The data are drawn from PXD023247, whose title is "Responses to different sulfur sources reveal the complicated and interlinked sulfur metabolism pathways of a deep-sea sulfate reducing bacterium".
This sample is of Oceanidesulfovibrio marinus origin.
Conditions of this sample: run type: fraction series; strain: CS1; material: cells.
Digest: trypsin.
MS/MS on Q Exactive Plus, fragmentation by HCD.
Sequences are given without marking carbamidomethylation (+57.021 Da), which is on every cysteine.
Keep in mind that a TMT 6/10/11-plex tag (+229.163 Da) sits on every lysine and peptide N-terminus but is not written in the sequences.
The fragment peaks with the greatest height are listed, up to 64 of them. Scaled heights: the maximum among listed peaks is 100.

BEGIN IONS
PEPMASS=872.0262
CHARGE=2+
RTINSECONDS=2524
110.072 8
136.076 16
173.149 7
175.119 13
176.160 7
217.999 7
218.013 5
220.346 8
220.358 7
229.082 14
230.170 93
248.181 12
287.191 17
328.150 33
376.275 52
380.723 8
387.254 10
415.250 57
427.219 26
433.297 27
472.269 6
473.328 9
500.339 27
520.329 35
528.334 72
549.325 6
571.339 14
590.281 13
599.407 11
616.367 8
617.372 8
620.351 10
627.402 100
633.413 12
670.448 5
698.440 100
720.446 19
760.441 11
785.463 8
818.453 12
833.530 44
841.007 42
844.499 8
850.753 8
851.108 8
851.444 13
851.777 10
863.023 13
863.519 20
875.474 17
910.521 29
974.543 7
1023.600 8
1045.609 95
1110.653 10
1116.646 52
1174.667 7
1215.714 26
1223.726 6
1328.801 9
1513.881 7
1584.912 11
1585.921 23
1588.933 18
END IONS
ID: GQIVAPDLSLSGK
Confidence: 99%
Also possible: none
Modified residues: only the fixed ones
Molecular formula: C72[13C]8H137N17[15N]2O23
Error: +2.0 ppm
Matched intensity: 67%
Cleavages seen: 11 of 12
Taxon: Oceanidesulfovibrio marinus
Neutral mass: 1742.038 Da
Order not fixed by the main ion series: P6-D7
Labelled peaks: 230.17 is intact tag | 287.19 is b1 | 376.28 is y1 | 387.25 is a2 | 415.25 is b2 | 433.30 is y2 | 500.34 is a3 | 520.33 is y3 | 528.33 is b3 | 599.41 is a4 | 627.40 is b4 | 633.41 is y4 | 670.45 is a5 | 698.44 is b5 | 720.45 is y5 | 833.53 is y6 | 863.02 is precursor-H2O^2 | 863.52 is precursor-NH3^2 | 910.52 is b7 | 1023.60 is b8 | 1045.61 is y8 | 1116.65 is y9 | 1215.71 is y10 | 1223.73 is b10 | 1328.80 is y11